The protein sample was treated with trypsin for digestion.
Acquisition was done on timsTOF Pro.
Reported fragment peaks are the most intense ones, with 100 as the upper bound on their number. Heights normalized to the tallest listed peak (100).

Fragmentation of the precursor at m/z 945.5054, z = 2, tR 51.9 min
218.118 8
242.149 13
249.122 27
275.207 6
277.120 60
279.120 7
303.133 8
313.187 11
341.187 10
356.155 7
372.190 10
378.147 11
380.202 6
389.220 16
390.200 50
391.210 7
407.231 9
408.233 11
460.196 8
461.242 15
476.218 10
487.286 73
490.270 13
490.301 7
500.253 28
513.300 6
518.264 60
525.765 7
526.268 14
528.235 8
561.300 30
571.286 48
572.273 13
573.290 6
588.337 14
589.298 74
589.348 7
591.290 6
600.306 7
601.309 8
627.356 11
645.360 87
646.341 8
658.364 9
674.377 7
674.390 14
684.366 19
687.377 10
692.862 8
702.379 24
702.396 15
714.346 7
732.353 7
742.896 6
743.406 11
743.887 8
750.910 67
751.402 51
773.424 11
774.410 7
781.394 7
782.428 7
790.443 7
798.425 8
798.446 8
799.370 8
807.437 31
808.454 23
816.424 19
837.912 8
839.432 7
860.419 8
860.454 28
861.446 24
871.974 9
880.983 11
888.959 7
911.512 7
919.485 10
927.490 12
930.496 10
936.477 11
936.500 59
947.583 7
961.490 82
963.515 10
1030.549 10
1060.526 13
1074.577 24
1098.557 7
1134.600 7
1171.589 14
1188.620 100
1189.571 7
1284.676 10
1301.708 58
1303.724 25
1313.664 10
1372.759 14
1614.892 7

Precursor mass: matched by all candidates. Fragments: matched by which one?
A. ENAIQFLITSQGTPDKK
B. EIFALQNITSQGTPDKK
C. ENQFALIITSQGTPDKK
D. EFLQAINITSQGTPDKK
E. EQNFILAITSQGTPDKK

Candidate D. The b and y ion matches total 11 for A, 16 for B, 11 for C, 21 for D and 11 for E.

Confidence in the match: 99%
Fragment ions:
| m/z | ion |
|---|---|
| 275.207 | y2 +KK |
| 487.286 | y4 +PD |
| 588.337 | y5 +T |
| 645.360 | y6 +G |
| 773.424 | y7 +Q |
| 860.454 | y8 +S |
| 961.490 | y9 +T |
| 1074.577 | y10 +I |
| 1188.620 | y11 +N |
| 1301.708 | y12 +I |
| 1372.759 | y13 +A |
| 750.910 | y14++ +Q |
| 807.437 | y15++ +L |
| 880.983 | y16++ +F |
| 277.120 | b2 +EF |
| 390.200 | b3 +L |
| 518.264 | b4 +Q |
| 589.298 | b5 +A |
| 702.379 | b6 +I |
| 816.424 | b7 +N |
| 1030.549 | b9 +IT |
| 627.356 | y6-H2O |
| 1171.589 | y11-NH3 |
| 798.446 | y15-H2O++ |
| 871.974 | y16-H2O++ |
| 372.190 | b3-H2O |
| 500.253 | b4-H2O |
| 571.286 | b5-H2O |
| 572.273 | b5-NH3 |
| 684.366 | b6-H2O |
| 798.425 | b7-H2O |
| 911.512 | b8-H2O |
| 1284.676 | b12-H2O |
| 249.122 | a2 |
| 561.300 | a5 |
| 674.390 | a6 |
| 936.500 | p-H2O++ |
| 242.149 | int. LQ |
| 313.187 | int. LQA |
| 389.220 | int. FLQ |